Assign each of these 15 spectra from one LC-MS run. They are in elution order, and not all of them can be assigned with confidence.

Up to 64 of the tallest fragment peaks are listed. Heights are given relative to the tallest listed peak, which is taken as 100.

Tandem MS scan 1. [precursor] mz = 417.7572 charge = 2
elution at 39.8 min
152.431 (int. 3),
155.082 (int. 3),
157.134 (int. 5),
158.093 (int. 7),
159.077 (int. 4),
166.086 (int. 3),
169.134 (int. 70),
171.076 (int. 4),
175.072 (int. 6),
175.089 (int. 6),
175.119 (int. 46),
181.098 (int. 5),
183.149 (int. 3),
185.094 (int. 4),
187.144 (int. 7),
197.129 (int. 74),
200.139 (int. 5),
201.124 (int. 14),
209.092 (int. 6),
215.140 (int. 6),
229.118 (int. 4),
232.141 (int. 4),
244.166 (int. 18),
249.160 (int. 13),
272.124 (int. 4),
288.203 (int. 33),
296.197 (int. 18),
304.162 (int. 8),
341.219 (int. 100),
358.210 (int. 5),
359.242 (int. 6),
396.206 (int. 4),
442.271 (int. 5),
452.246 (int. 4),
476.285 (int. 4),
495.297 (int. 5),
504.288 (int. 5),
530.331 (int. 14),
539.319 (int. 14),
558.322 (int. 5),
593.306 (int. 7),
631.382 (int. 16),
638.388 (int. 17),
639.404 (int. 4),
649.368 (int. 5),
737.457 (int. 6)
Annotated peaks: y2 +PK at 244.166; y3 +P at 341.219; y4 +T at 442.271; y5 +P at 539.319; y6 +V at 638.388; y7 +V at 737.457; b2 +PV at 197.129; b3 +V at 296.197; b5-H2O at 476.285; a2 at 169.134
Rank 1: PVVPTPPK - very strong, 99%

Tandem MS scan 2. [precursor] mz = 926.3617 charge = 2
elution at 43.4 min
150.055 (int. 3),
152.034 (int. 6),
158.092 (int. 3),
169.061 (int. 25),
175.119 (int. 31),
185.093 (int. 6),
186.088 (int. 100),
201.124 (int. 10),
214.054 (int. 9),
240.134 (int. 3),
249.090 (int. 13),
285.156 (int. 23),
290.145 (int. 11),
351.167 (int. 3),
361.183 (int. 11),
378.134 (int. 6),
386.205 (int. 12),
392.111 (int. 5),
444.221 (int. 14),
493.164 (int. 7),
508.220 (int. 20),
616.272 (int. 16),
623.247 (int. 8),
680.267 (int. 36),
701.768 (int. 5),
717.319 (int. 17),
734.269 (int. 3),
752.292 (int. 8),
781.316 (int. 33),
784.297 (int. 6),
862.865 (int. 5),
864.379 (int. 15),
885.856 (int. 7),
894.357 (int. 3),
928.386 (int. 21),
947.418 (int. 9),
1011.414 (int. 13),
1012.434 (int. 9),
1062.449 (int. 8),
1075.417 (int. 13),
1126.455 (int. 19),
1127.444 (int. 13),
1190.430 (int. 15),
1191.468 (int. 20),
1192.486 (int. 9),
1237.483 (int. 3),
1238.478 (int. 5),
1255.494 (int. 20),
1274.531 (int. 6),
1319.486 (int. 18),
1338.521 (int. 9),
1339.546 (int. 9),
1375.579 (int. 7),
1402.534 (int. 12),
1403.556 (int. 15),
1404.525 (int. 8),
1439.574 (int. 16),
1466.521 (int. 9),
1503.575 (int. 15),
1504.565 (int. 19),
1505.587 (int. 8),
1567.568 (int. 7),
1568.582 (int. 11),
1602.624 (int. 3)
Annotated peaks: y1 +R at 175.119; y2 +D at 290.145; y3 +A at 361.183; y4 +M(ox) at 508.220; y5 +D at 623.247; y6 +G at 680.267; y7 +T at 781.316; y8 +F at 928.386; y12 at 1466.521; y13 +T at 1567.568; y13^2 at 784.297; b2 +GQ at 186.088; b3 +V at 285.156; b4 +T at 386.205; y4-CH4SO at 444.221; y6-CH4SO at 616.272; y7-CH4SO at 717.319; y12-CH4SO at 1402.534; y13-CH4SO at 1503.575; y13-CH4SO^2 at 752.292; b2-NH3 at 169.061; a2 at 158.092; VT internal at 201.124; y13 isotope at 1568.582
Rank 1: GQVTMEDM(diox)FTGDM(ox)ADR - weak, 50% or GQVTM(diox)EDMFTGDM(ox)ADR - very weak, 35%
Same sequence; the site is what is uncertain.

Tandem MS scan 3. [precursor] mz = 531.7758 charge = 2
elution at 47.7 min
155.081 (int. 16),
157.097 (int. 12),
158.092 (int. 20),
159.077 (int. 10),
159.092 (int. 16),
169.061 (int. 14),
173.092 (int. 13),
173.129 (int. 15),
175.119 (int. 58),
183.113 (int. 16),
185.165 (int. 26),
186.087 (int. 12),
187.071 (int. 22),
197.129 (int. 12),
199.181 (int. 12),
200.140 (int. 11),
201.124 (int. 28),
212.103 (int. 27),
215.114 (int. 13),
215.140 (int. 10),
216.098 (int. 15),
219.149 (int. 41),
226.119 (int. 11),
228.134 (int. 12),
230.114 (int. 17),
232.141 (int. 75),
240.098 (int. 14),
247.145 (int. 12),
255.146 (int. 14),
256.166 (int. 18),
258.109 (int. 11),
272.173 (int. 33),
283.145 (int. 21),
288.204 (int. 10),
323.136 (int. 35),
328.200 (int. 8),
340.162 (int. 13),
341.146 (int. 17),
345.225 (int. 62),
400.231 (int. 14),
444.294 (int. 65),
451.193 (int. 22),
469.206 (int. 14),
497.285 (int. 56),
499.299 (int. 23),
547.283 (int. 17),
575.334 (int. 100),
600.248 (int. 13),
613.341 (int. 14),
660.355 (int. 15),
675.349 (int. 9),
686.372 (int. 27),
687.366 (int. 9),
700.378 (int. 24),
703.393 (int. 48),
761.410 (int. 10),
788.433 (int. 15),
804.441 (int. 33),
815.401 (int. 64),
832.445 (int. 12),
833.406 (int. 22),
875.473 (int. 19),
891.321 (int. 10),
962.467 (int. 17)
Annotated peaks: y1 +R at 175.119; y2 +P at 272.173; y5 +GGI at 499.299; y6 +N at 613.341; y7 +S at 700.378; y8 +D at 815.401; y9 +F at 962.467; b2 +VF at 247.145; y1-NH3 at 158.092; y2-NH3 at 255.146; a2 at 219.149; GGI internal at 228.134
Rank 1: VFDSNGGIPR isolated at M+1 - very strong, 99%

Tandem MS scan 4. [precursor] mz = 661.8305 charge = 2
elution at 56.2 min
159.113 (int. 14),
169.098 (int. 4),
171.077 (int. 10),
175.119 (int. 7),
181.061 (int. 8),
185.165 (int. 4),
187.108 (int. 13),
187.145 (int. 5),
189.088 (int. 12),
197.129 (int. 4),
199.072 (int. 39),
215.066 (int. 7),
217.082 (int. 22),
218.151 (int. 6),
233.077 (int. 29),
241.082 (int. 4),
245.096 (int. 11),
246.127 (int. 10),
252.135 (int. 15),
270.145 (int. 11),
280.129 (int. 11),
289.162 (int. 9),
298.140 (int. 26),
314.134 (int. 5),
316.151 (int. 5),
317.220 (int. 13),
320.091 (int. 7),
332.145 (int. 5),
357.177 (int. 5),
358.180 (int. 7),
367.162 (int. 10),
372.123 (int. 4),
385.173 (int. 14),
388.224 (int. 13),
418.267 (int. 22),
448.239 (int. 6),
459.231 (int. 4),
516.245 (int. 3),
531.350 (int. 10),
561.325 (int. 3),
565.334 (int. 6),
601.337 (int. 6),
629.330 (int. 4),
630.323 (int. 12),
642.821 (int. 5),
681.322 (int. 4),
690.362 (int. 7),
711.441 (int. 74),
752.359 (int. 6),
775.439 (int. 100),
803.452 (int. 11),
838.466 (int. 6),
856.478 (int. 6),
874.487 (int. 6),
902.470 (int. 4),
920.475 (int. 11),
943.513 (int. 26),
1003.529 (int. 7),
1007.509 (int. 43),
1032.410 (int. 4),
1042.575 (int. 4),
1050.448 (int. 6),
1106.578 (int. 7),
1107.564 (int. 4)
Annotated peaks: none
Rank 1: unknown

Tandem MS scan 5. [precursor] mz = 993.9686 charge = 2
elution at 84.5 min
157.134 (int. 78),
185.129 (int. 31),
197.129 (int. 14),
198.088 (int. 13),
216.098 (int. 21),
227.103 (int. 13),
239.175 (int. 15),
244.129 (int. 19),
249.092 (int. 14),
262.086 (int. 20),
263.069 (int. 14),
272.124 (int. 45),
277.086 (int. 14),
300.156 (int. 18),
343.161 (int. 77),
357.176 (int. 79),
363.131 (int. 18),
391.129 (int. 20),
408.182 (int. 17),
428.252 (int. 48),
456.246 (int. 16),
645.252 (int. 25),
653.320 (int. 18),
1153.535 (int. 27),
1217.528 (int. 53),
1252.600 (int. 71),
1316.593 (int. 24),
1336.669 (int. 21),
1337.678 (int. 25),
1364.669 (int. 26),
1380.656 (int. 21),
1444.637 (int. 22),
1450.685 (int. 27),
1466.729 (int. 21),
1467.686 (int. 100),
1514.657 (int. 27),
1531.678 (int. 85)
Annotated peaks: y3 +M(ox)EI at 408.182; y10 at 1217.528; y11 +V at 1316.593; y12 +Q at 1444.637; y13 +S at 1531.678; b2 +AI at 185.129; b3 +D at 300.156; b4 +G at 357.176; b5 +V at 456.246; b13 at 1364.669; y10-CH4SO at 1153.535; y11-CH4SO at 1252.600; y12-CH4SO at 1380.656; y13-CH4SO at 1467.686; y13-NH3 at 1514.657; b7-H2O at 653.320; a2 at 157.134; a5 at 428.252; a13 at 1336.669; SQ-H2O internal at 198.088; SQ internal at 216.098; GVS internal at 244.129; M(ox)E-CO internal at 249.092; NM(ox) internal at 262.086; DGV internal at 272.124; M(ox)E internal at 277.086; TNM(ox) internal at 363.131; NM(ox)E internal at 391.129; a13 isotope at 1337.678
Rank 1: AIDGVSQVETQTITNM(ox)EI and a sodium ion in place of a proton (+21.982 Da), position not fixed by the fragments - strong, 90%

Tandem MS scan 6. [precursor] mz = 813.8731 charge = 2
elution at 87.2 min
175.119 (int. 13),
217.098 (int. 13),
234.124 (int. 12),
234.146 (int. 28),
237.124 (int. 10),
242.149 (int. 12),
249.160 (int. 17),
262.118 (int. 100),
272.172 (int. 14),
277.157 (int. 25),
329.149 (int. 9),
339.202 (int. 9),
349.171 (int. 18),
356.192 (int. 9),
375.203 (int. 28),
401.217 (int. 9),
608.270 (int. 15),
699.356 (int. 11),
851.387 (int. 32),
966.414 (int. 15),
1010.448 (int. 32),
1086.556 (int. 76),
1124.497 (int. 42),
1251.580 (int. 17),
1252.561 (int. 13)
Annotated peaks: y2 +SK at 234.146; y3 +D at 349.171; y5 +C(cam)V at 608.270; y9 at 1010.448; y10 +N at 1124.497; y11 +Q at 1252.561; b2 +FN at 262.118; b3 +L at 375.203; a2 at 234.124; LQ internal at 242.149; NLQ internal at 356.192
Rank 1: FNLQNSN(deam)SLC(cam)VDSK - strong, 90%

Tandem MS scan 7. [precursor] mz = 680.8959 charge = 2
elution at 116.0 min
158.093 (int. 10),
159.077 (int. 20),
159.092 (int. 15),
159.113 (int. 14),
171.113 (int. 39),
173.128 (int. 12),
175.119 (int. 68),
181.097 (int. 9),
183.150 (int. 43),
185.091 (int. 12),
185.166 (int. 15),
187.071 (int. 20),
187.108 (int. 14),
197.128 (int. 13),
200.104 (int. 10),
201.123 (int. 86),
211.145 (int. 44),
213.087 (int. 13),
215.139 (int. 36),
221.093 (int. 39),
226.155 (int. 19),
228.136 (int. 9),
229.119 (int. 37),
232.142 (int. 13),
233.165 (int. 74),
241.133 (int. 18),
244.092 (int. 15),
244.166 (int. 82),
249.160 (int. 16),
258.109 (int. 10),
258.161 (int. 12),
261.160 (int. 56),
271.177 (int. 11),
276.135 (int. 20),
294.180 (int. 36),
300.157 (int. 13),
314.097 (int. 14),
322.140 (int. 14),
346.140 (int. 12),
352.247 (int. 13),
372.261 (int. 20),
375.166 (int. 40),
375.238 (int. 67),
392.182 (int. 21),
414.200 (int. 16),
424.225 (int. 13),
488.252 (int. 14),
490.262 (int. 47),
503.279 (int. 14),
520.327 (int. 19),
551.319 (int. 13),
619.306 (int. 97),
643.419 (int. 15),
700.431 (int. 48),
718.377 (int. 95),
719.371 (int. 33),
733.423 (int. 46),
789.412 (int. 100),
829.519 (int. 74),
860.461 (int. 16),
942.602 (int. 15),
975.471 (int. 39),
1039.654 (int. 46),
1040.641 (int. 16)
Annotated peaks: none
Rank 1: no reliable match

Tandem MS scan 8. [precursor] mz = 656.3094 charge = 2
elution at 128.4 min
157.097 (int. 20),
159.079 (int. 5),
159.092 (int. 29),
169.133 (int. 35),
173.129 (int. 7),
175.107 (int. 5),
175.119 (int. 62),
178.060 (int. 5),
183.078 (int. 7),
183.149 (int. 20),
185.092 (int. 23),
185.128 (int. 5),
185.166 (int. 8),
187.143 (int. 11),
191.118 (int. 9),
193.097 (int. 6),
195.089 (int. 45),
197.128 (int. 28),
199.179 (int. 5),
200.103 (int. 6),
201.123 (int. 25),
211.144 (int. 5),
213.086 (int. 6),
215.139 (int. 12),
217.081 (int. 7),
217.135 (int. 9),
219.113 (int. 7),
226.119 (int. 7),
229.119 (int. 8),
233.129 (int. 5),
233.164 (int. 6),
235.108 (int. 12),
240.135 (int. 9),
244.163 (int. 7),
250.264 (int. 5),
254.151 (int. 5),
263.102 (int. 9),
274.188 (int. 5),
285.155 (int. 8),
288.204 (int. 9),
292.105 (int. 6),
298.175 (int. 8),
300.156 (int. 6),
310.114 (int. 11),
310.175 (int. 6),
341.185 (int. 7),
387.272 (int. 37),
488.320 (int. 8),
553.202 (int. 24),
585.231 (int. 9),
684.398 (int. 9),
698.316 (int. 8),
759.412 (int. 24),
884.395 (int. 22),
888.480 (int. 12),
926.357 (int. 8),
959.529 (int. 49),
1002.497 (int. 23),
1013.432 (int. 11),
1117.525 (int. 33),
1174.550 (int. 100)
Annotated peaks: y2 +YK at 310.175; y4 +DC(cam) at 585.231; y5 +L at 698.316; y6 +W at 884.395; y7 +E at 1013.432; b2 +SP at 185.092; b3 +I at 298.175; a2 at 157.097; immonium W at 159.092
Rank 1: SPIEWLDC(cam)YK isolated at M+1 - strong, 90%

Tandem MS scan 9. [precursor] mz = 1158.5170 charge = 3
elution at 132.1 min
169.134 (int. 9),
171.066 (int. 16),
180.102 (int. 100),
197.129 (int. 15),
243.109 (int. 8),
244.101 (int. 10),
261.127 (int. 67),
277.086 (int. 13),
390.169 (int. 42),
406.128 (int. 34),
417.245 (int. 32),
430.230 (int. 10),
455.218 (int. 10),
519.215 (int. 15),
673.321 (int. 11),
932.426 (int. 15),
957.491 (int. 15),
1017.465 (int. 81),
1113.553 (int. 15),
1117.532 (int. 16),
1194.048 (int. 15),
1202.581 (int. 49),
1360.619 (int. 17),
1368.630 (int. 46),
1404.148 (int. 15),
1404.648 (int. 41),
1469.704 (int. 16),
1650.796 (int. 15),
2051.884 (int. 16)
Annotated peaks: y4 at 417.245; y9 at 1017.465; y11 +GK at 1202.581; y17^2 at 932.426; y26^2 at 1368.630; y27^2 +A at 1404.148; b2 +LM(ox) at 261.127; b3 +E at 390.169; b4 +E at 519.215; y22-NH3^2 at 1194.048; b2-CH4SO at 197.129; b4-CH4SO at 455.218; b6-CH4SO at 673.321; b26-H2O^2 at 1404.648; M(ox)E internal at 277.086; M(ox)EE internal at 406.128; STQL internal at 430.230
Rank 1: LM(ox)EEFAGSSTQLIADVDC(cam)TADGKPLC(cam)DDNGVK isolated at M+1 - strong, 85%

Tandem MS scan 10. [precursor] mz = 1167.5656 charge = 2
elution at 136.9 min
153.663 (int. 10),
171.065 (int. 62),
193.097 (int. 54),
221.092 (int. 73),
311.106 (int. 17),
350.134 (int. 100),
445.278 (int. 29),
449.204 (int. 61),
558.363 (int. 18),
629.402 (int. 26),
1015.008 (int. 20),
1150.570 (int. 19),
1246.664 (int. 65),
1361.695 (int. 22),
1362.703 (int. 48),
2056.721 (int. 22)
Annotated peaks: y4 at 445.278; y5 +I at 558.363; y6 +A at 629.402; y11 at 1246.664; y12 +D at 1361.695; b2 +GY at 221.092; b3 +E at 350.134; b4 +V at 449.204; a2 at 193.097; YM(ox) internal at 311.106; y12 isotope at 1362.703
Rank 1: GYEVIYM(ox)VDPIDEYAIGQLK isolated at M+2 - strong, 90%

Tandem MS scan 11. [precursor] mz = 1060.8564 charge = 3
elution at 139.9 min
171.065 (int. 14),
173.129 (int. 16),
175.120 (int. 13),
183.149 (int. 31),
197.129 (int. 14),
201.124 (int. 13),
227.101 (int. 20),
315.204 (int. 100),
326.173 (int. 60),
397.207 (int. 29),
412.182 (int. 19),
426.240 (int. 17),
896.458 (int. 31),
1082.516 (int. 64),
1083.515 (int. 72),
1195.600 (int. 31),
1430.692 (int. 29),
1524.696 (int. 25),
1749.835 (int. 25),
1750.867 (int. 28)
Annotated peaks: y3 +PAK at 315.204; y8 at 896.458; y10 +GE at 1082.516; y11 +L at 1195.600; y17 at 1749.835; b15 at 1430.692; y2-NH3 at 201.124; y4-H2O at 426.240; VP internal at 197.129; PE internal at 227.101; PID internal at 326.173; PIDA internal at 397.207; PEGGA internal at 412.182; y10 isotope at 1083.515
Rank 1: AGYEVEIASPEGGAVPIDAASLGEGFFTEPAK isolated at M+1 - weak, 60%

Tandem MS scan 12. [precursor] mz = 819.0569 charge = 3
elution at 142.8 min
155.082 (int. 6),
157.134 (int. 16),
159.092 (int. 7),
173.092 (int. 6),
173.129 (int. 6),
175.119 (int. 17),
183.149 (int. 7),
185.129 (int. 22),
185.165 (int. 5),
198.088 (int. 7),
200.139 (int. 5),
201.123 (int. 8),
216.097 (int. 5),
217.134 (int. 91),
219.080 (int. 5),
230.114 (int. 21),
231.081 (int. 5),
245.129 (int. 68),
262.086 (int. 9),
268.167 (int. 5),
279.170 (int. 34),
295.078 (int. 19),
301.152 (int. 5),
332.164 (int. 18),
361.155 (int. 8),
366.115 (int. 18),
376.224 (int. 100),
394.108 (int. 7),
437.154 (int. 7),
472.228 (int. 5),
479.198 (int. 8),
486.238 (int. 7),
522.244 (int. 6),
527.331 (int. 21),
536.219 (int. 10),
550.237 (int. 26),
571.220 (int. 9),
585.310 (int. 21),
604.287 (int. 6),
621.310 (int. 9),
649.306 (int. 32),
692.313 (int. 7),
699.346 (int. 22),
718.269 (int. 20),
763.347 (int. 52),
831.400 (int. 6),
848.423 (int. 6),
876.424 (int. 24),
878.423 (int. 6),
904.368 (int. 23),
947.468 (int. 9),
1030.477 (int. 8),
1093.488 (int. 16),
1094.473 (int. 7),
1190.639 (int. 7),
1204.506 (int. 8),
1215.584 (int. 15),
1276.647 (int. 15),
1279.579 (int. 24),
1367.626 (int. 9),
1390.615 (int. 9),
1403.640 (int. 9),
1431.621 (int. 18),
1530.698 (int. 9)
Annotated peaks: y2 +FL at 279.170; y3 +P at 376.224; y9 at 1093.488; y11 +SV at 1279.579; b2 +LA at 185.129; b4 +MM(diox) at 479.198; b5 +A at 550.237; b6 +V at 649.306; b8 +GG at 763.347; b9 +I at 876.424; b10 +A at 947.468; y11-CH4SO at 1215.584; y12-NH3 at 1390.615; a2 at 157.134; a5 at 522.244; a6 at 621.310; ATQ internal at 301.152; VM(ox)N internal at 361.155; AMM(diox) internal at 366.115; AMM(diox)A internal at 437.154
Rank 1: LAMM(diox)AVGGIATQSVM(ox)NDHGFPFL - weak, 50% or LAM(diox)MAVGGIATQSVM(ox)NDHGFPFL - very weak, 35%
Same sequence; the site is what is uncertain.

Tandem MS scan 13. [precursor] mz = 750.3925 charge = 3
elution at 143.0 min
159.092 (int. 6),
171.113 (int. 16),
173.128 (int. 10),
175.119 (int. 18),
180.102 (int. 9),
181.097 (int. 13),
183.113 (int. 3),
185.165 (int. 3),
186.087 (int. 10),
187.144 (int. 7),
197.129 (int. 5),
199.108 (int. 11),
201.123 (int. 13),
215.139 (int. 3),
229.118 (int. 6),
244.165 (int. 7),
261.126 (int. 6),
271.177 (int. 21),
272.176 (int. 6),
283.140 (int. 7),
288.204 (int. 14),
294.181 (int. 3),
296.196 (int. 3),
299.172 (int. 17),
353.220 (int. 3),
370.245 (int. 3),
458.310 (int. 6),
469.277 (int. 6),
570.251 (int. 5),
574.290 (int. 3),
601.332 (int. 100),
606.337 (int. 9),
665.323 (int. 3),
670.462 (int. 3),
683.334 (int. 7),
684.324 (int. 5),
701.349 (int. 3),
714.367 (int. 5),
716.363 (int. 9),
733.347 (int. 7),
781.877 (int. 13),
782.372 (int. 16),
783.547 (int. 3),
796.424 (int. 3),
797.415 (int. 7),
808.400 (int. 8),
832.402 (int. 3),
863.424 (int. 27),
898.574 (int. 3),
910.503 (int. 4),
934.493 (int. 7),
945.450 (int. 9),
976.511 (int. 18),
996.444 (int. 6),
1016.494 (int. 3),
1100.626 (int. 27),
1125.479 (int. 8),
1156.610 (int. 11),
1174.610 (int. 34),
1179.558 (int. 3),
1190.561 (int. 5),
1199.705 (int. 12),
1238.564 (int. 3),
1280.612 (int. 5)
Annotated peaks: y1 +R at 175.119; y2 +L at 288.204; y5 +PSE at 601.332; y6 +D at 716.363; y7 +F at 863.424; y8 +I at 976.511; y10 +PT at 1174.610; b2 +LS at 201.123; b7 at 701.349; y2-NH3 at 271.177; y10-H2O at 1156.610; b2-H2O at 183.113; b3-H2O at 296.196; b7-H2O at 683.334; b7-NH3 at 684.324; b8-H2O at 796.424; b8-NH3 at 797.415; b9-NH3 at 910.503; a2 at 173.128; PT-CO internal at 171.113; PT-H2O internal at 181.097; TI-CO internal at 187.144; TI-H2O internal at 197.129; PT internal at 199.108; TI internal at 215.139; LD internal at 229.118; LM(ox) internal at 261.126; PTIFD internal at 574.290
Rank 1: LSLDGNTILM(ox)PTIFDPSELR isolated at M+1 - strong, 90%

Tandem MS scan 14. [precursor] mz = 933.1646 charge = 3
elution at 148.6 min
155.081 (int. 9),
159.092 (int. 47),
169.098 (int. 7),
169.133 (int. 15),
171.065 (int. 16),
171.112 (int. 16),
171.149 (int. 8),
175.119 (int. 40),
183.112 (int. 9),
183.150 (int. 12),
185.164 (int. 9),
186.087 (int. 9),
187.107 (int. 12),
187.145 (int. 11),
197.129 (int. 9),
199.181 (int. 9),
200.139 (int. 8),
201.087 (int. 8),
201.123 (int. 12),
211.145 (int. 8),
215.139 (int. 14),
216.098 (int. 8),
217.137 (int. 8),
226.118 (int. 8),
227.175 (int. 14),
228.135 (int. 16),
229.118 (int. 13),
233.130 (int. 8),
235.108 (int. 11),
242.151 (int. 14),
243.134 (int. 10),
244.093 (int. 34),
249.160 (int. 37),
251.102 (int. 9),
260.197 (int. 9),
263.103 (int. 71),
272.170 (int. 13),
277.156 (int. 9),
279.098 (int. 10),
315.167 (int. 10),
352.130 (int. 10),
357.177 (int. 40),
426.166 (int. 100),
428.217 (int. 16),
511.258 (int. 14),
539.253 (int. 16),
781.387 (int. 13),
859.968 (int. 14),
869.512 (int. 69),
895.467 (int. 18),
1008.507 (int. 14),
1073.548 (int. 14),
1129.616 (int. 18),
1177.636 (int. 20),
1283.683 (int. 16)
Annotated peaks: y2 +IK at 260.197; y3^2 +L at 187.145; y8 at 869.512; y12 at 1283.683; y21^2 at 1129.616; b2 +FD at 263.103; b3 +Y at 426.166; b4 +I at 539.253; b8 at 1008.507; y22-NH3^2 at 1177.636; a2 at 235.108; a4 at 511.258; LDQ internal at 357.177; DQLA internal at 428.217
Rank 1: FDYILDQLAYTAVDNGKPVNADLIK isolated at M+1 - weak, 55% or FDYILDQLAYTAVDN(deam)GKPVNADLIK - very weak, 35%
The 1 Da shift has two readings: isotope or deamidation.

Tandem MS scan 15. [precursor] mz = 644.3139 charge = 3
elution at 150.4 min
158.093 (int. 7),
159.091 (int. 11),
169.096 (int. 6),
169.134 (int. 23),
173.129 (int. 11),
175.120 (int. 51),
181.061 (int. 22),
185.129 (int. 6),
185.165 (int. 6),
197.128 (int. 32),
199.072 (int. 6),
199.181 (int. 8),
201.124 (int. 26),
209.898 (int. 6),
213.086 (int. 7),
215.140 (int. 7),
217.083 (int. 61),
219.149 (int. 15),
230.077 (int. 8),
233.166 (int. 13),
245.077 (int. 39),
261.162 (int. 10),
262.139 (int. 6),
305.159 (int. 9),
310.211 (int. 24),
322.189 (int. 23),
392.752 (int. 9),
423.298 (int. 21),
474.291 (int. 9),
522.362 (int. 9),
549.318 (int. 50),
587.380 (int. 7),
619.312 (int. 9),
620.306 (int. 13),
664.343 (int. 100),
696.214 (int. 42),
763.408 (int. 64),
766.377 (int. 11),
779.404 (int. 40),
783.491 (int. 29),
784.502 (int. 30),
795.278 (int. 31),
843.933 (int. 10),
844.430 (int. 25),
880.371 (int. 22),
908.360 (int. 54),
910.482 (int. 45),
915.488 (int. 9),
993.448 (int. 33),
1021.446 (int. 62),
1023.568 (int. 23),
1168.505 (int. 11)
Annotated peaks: y1 +R at 175.120; y2 +F at 322.189; y4 +NI at 549.318; y5 +D at 664.343; y6 +V at 763.408; y7 +F at 910.482; y8 +L at 1023.568; y13^2 at 779.404; y14^2 +E at 843.933; b2 +DE at 245.077; b6 at 696.214; b7 +V at 795.278; b8 +L at 908.360; b9 +L at 1021.446; b10 +F at 1168.505; y1-NH3 at 158.093; y2-NH3 at 305.159; a2 at 217.083; a8 at 880.371; a9 at 993.448; DN internal at 230.077; LF-CO internal at 233.166; LF internal at 261.162
Rank 1: DEEGQDVLLFVDNIFR with a sodium ion in place of a proton (+21.982 Da); the site is not settled - strong, 90%

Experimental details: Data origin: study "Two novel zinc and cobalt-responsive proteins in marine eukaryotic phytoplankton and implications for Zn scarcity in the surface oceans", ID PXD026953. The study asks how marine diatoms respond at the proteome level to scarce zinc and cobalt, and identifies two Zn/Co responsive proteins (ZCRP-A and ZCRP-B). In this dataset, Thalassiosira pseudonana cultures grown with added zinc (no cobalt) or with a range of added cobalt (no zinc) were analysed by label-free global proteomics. Sample details: organism: Thalassiosira pseudonana; strain: CCMP1335; material: whole cells; treatment: cobalt added (no zinc); time: log phase; medium: EDTA-buffered trace metal seawater medium. Digestion enzyme: trypsin. Instrument | Q Exactive.